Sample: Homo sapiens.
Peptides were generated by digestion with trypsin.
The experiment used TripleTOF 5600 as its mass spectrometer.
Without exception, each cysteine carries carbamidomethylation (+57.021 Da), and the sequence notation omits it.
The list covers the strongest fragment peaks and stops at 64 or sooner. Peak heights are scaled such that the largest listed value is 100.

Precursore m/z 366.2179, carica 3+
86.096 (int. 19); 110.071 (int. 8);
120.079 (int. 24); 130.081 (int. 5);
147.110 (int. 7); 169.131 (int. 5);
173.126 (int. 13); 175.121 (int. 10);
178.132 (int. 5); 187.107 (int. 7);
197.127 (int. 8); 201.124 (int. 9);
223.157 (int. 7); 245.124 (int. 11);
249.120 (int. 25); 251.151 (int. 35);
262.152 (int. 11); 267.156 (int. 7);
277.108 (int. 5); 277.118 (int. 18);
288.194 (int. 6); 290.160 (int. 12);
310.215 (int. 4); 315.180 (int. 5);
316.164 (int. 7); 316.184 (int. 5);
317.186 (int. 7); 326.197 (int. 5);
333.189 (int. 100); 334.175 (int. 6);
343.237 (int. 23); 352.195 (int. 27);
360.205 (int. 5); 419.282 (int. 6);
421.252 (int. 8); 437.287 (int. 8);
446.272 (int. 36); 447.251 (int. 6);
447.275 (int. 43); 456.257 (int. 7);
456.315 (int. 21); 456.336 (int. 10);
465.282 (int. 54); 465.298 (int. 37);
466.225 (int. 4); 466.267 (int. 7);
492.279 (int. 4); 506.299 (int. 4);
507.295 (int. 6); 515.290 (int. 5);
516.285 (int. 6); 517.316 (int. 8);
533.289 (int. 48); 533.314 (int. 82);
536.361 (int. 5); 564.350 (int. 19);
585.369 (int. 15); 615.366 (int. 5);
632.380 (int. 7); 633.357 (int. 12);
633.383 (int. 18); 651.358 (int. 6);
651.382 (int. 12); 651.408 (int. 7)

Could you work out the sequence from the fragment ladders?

The precursor sits at m/z 366.2179 with charge 3+, so the neutral mass is 1095.632 Da.

Take water plus a proton (19.018) as the start and read the y series from the C-terminus:
y1 175.121: +156.103 = R
y2 262.152: +87.031 = S
y3 333.189: +71.037 = A
y4 446.272: +113.083 = L/I
y5 533.314: +87.042 = S
y6 632.380: +99.066 = V
Last y -> MH+ (whole peptide): 464.26 = a gap that this step does not resolve

b series, N-terminal residue first, counted from a proton (1.007):
b2 251.151: +250.144 = a gap consistent with H + L/I
b3 352.195: +101.044 = T
b4 465.282: +113.087 = L/I
b5 564.350: +99.068 = V
b6 651.382: +87.032 = S

Reading, N- to C-terminus: {250.144}TLVSLASR (unresolved stretches are given as masses). L stands for leucine or isoleucine, which have the same mass.

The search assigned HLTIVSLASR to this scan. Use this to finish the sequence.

Gap 250.144 -> HL (250.143)
Total: 1095.640 Da calculated, 1095.632 Da from the precursor.

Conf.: 0.90
Ions assigned:
86.096: imm(L/I)
110.071: imm(H)
175.121: y1
187.107: internal-VS
201.124: internal-SL
223.157: a2
245.124: y2-17
251.151: b2
262.152: y2
267.156: y5^2
315.180: y3-18
316.164: y3-17
317.186: b6-18^2
326.197: b6^2
333.189: y3
352.195: b3
437.287: a4
446.272: y4
447.275: b4-18
465.282: b4
515.290: y5-18
516.285: y5-17
533.314: y5
536.361: a5
564.350: b5
632.380: y6
633.383: b6-18
651.382: b6